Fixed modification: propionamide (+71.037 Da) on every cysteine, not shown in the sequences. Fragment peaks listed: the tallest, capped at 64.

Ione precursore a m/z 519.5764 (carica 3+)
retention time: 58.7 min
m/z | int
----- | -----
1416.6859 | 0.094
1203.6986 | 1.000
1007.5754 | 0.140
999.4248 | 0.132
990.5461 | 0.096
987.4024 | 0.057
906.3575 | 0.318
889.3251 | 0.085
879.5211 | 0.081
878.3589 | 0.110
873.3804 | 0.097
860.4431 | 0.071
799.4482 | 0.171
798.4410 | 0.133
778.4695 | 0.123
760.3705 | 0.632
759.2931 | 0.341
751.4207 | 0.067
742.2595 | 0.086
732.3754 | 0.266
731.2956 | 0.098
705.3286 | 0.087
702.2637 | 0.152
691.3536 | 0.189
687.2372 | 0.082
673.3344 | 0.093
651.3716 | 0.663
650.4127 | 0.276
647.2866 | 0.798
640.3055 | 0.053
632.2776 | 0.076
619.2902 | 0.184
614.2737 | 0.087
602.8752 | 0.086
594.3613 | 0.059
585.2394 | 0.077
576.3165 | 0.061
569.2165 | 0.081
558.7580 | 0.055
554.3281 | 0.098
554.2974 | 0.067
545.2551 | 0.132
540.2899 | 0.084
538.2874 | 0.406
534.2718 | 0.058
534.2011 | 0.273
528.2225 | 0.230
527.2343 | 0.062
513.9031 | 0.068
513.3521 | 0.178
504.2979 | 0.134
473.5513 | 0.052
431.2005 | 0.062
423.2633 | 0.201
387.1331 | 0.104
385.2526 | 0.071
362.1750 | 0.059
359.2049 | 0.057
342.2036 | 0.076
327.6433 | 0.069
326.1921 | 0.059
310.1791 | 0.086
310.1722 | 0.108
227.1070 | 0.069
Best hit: FDHQCGFLDIYK
Certainty: 0.99
Formula: C72H101N17O20S | Monoisotopic mass: 1555.7129 Da | Mass error: -3.6 ppm | Matched intensity: 31% | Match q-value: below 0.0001 | Protein match: Guanylate cyclase soluble subunit alpha-2 (GUCY1A2, P33402) | Position in protein: 553-564 | Residues whose order the peaks leave open: D2-Q4, Y11-K12
Annotation: 310.1791 is y2 | 326.1921 is y5^2 | 342.2036 is internal-LDI | 423.2633 is y3 | 513.9031 is p-17^3 | 528.2225 is b4 | 538.2874 is y4 | 651.3716 is y5 | 702.2637 is b5 | 705.3286 is y11^2 | 731.2956 is a6 | 742.2595 is b6-17 | 759.2931 is b6 | 798.4410 is y6 | 878.3589 is a7 | 889.3251 is b7-17 | 906.3575 is b7

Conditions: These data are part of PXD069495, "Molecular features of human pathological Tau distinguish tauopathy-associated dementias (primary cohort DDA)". Sample organism: Homo sapiens. Recorded for this sample: material: cerebral cortex; clinical group: chronic traumatic encephalopathy; extract: sarkosyl-insoluble fraction. The peptides come from proteins digested with trypsin. These spectra were measured on timsTOF Pro.